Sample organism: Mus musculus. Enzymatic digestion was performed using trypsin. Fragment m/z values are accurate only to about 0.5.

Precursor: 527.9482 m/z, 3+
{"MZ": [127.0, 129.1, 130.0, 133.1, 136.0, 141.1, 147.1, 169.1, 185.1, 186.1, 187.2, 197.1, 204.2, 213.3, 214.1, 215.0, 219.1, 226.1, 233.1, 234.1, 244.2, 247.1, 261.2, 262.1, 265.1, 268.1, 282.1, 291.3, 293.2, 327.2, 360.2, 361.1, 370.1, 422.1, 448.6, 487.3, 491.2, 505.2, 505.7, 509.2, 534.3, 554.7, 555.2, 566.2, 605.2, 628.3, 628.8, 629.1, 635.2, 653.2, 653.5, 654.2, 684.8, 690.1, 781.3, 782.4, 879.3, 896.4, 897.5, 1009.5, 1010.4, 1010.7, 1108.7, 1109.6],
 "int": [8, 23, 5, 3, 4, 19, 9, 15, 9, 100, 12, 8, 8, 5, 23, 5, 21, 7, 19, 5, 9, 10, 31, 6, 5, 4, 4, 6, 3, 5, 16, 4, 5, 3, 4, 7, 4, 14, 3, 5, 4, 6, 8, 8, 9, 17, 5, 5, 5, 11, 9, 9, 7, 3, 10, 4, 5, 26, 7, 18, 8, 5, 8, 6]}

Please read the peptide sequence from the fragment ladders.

Precursor at m/z 527.9482 and 3+, hence neutral mass 1580.823 Da.

y series | from C-terminus | start H2O + H+ (19.018):
y1 147.1: +128.1 = K/Q
y2 204.2: +57.1 = G
y3 291.3: +87.1 = S
y4 422.1: +130.8 = M
y5 509.2: +87.1 = S
y6 566.2: +57.0 = G
y7 653.2: +87.0 = S
y8 781.3: +128.1 = K/Q
y9 896.4: +115.1 = D
y10 1009.5: +113.1 = L/I
y11 1108.7: +99.2 = V
Remaining mass between the last y ion and MH+: 473.1 = a gap that this step does not resolve

Together the steps give <gap 473.1>VLD(K/Q)SGSMSG(K/Q), with each open stretch written as its mass. L = Leu or Ile.

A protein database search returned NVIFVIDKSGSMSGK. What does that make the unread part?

473.1: NVIF, 473.264 by calculation
Total: 1580.823 Da calculated, 1580.823 Da from the precursor.

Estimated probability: 99%
Annotated peaks:
129.1: y1-H2O
147.1: y1
186.1: a2 or y2-H2O
197.1: b2-NH3
204.2: y2
214.1: b2
261.2: y8+++
291.3: y3
422.1: y4
491.2: y5-H2O
505.2: y10++
509.2: y5
554.7: y11++
566.2: y6
628.3: y12++
635.2: y7-H2O
653.2: y7
684.8: y13++
781.3: y8
782.4: y8 13C
879.3: y9-NH3
896.4: y9
897.5: y9 13C
1009.5: y10
1010.4: y10 13C
1108.7: y11
1109.6: y11 13C